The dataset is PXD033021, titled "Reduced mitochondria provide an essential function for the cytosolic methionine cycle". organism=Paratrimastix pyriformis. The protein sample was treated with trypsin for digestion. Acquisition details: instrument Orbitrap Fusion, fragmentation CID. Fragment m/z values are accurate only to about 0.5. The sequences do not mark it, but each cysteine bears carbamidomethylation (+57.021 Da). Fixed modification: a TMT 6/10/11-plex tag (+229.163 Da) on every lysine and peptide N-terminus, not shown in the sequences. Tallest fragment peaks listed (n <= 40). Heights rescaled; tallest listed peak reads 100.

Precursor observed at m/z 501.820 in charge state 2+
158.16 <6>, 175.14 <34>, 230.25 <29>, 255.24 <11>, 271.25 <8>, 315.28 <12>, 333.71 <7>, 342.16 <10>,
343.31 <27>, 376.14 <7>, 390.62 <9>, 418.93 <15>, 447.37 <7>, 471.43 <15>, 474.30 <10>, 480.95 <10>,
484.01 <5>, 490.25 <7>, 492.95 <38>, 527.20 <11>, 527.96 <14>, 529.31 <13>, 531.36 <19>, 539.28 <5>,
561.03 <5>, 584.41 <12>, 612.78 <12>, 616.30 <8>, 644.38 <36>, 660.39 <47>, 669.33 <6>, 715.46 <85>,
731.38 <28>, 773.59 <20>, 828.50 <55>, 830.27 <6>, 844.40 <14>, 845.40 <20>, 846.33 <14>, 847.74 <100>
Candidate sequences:
  LMGIAIR (confidence 50%)
  IMGIALR (confidence 50%)
Mass alone cannot separate the I and L versions.
Measured neutral mass: 1001.625 Da
Explained peaks (best match): 158.16 is y1-NH3 | 175.14 is y1 | 271.25 is y2-NH3 | 315.28 is a1 | 342.16 is y3-NH3 | 343.31 is b1 | 474.30 is b2 | 492.95 is p-H2O++ | 529.31 is y5 | 531.36 is b3 | 644.38 is b4 | 660.39 is y6 | 715.46 is b5 | 828.50 is b6